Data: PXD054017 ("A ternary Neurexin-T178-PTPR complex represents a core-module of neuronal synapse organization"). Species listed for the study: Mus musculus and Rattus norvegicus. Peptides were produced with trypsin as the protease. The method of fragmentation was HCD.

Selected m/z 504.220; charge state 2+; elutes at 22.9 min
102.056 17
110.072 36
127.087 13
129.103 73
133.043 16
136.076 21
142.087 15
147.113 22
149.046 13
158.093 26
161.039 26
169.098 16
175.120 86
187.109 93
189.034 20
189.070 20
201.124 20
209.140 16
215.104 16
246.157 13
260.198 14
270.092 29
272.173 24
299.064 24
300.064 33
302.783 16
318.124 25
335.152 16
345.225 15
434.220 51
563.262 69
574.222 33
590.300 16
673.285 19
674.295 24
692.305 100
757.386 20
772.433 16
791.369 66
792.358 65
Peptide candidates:
1. M(ox)S(-h2o)VEEVC(cam)R (prob. 90%)
Chemical formula: C39H66N12O15S2; Intensity explained: 47%
Assigned peaks:
* 102.056 = Imm-E
* 133.043 = Imm-C(cam)
* 158.093 = y1-NH3
* 169.098 = S(-h2o)V internal
* 175.120 = y1
* 189.070 = a2
* 318.124 = y2-NH3
* 335.152 = y2
* 434.220 = y3
* 563.262 = y4
* 574.222 = b5
* 673.285 = b6
* 674.295 = y5-H2O
* 692.305 = y5
* 791.369 = y6